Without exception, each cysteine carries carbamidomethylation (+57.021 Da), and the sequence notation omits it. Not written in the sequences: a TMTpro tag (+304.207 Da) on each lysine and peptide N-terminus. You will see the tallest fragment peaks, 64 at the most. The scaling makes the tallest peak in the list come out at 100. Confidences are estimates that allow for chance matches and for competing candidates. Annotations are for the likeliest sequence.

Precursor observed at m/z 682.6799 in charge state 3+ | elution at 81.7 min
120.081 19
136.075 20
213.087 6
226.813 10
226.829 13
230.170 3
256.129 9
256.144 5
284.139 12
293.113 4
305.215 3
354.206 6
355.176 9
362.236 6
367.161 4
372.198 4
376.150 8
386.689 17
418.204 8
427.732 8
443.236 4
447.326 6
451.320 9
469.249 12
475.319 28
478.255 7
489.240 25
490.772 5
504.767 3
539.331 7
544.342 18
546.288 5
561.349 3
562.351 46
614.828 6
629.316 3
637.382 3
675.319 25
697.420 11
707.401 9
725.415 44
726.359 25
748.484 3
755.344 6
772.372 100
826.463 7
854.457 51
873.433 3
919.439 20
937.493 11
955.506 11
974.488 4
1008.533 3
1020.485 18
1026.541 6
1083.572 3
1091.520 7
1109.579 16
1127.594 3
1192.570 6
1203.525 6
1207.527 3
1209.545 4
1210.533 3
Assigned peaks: 120.081 -> Imm-F | 136.075 -> Imm-Y | 256.144 -> internal PW-CO | 284.139 -> internal PW | 293.113 -> internal YE | 305.215 -> whole tag | 355.176 -> internal PWA | 362.236 -> b1 | 386.689 -> y7^2 | 418.204 -> y4 | 447.326 -> a2 | 475.319 -> b2 | 489.240 -> y5 | 544.342 -> b3-H2O | 562.351 -> b3 | 675.319 -> y6 | 697.420 -> a4 | 707.401 -> b4-H2O | 725.415 -> b4 | 755.344 -> y7-NH3 | 772.372 -> y7 | 826.463 -> a5 | 854.457 -> b5 | 919.439 -> y8 | 937.493 -> b6-H2O | 955.506 -> b6 | 1008.533 -> b7-H2O | 1020.485 -> y9 | 1026.541 -> b7 | 1091.520 -> y10 | 1109.579 -> b8-H2O | 1127.594 -> b8 | 1192.570 -> y11
Putative IDs: {"GISYETATFPWAAS[+27.9949]GR": 0.85, "something else": 0.15}
Matched intensity: 75% | Cleavages seen: 12 of 15 | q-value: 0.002

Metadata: Protein cleavage by trypsin. Analysis was carried out on Orbitrap Fusion Lumos.